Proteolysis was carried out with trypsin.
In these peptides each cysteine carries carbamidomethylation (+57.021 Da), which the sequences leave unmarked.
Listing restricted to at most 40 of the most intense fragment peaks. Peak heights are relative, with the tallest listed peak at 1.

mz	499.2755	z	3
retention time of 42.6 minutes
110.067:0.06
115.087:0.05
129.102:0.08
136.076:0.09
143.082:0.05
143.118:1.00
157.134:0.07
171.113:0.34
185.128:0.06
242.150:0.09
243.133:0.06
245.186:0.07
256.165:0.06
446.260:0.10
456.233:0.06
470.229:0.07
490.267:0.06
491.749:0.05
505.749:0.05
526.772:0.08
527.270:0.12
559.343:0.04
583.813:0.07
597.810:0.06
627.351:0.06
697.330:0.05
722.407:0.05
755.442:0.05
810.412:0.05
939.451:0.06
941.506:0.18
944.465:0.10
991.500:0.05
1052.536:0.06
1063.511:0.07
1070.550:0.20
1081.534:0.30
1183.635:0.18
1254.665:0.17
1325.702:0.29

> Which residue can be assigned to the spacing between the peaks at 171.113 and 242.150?
The two peaks differ by 71.037; this matches alanine (A), residue mass 71.037.

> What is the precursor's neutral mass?
1494.805 Da; that is (m/z − 1.00728) times 3.

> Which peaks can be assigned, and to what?
143.118 a2 | 171.113 b2 | 1325.702 y13 | 1070.550 y10 | 1183.635 y11 | 941.506 y9 | 1254.665 y12 | 527.270 y10-NH3^2+ | 242.150 b3 | 526.772 y10-H2O^2+ | 245.186 y2 | 583.813 y11-NH3^2+ | 157.134 LA-CO internal | 627.351 y6 | 256.165 LAA internal | 185.128 LA internal | 243.133 LE internal | 1052.536 y10-H2O | 143.082 AA internal | 755.442 y7 | 115.087 AA-CO internal

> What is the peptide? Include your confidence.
{"GLAALEGEKGTSHLL": "99%"}

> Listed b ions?
b2 and b3.

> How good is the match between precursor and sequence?
The calculated m/z comes out at 499.2753, for an error of +0.3 ppm.